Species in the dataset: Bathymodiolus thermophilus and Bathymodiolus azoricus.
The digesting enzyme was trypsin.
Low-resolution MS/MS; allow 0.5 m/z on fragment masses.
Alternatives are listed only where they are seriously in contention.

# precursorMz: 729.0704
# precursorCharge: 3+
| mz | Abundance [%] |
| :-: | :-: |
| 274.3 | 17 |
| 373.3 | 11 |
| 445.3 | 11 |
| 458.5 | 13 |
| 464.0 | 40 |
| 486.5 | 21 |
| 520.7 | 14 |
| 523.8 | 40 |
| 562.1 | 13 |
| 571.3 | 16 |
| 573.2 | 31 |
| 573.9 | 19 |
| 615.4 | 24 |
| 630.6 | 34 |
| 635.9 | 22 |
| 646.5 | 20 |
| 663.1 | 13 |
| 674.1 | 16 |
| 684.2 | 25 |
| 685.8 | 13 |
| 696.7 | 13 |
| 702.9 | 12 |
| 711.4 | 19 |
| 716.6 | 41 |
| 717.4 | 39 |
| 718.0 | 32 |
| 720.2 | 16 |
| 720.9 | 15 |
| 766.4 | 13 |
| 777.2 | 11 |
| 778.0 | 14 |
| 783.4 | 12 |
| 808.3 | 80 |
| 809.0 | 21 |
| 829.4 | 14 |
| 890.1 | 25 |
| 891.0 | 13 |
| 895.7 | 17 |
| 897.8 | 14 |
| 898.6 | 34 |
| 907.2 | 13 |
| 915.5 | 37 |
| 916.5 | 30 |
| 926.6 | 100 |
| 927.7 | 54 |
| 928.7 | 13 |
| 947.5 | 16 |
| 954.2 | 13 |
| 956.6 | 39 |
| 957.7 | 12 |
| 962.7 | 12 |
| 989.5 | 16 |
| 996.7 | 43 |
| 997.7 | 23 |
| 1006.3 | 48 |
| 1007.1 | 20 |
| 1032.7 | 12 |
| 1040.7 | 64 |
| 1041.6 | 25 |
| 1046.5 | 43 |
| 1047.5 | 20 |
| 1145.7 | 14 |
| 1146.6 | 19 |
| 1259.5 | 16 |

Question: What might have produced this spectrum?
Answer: AEGTKDITVMVNPLTEIVVR
Match probability: 99%

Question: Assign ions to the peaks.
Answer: y(2) = 274.3, y(3) = 373.3, b(9) 2+ = 458.5, y(8) 2+ = 464.0, y(4) = 486.5, b(10) 2+ = 523.8, b(11) 2+ = 573.2, y(5) = 615.4, b(12) 2+ = 630.6, y(11) 2+ = 635.9, y(12) 2+ = 685.8, y(6) = 716.6, b(15)-H2O 2+ = 777.2, y(7) = 829.4, b(17) 2+ = 907.2, b(9) = 915.5, y(8) = 926.6, y(8) isotope = 927.7, b(18)-H2O 2+ = 947.5, b(18) 2+ = 956.6, b(19) 2+ = 1006.3, y(9) = 1040.7, y(9) isotope = 1041.6, b(10) = 1046.5, b(10) isotope = 1047.5, b(11) = 1145.7, b(12) = 1259.5

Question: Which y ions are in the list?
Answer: y2, y3, y4, y5, y6, y7, y8, y9, y11 and y12.

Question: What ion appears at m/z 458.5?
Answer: Peak at m/z 458.5, assigned b(9) 2+: the first 9 residues (AEGTKDITV), charge 2+.

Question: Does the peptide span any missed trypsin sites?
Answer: 1: after K5.

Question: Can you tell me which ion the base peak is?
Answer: The peak at m/z 926.6 belongs to y(8), i.e. the last 8 residues (PLTEIVVR), charge 1+.